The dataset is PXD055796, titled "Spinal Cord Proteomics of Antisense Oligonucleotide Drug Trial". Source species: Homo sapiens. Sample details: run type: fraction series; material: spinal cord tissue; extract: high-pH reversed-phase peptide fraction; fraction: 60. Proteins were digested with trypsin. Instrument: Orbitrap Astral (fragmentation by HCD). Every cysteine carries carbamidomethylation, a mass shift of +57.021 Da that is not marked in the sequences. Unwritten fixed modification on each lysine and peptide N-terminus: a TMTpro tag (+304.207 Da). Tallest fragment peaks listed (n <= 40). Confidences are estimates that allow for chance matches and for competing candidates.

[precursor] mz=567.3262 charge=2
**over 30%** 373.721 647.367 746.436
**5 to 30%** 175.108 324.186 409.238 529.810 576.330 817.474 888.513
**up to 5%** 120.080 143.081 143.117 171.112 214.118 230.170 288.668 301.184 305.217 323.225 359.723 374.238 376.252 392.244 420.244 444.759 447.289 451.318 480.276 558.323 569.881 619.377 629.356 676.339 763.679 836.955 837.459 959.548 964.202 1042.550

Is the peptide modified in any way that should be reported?
No reportable modification.

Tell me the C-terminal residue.
It is glycine (G).

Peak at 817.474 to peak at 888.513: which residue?
Gap 71.039: alanine (A), residue mass 71.037.

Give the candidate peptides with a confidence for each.
  AAEAVAAAVG, probability 99%

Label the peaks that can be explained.
647.367 (b4); 746.436 (b5); 576.330 (b3); 817.474 (b6); 175.108 (y2); 888.513 (b7); 629.356 (b4-H2O); 143.117 (int(AV-CO)); 447.289 (b2); 171.112 (int(AV)); 959.548 (b8); 305.217 (cleaved tag); 214.118 (int(AAA)); 619.377 (a4); 143.081 (int(AA)); 558.323 (y7); 376.252 (b1)

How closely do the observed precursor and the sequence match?
Using the theoretical m/z of 567.3279, one obtains an error of -3.0 ppm.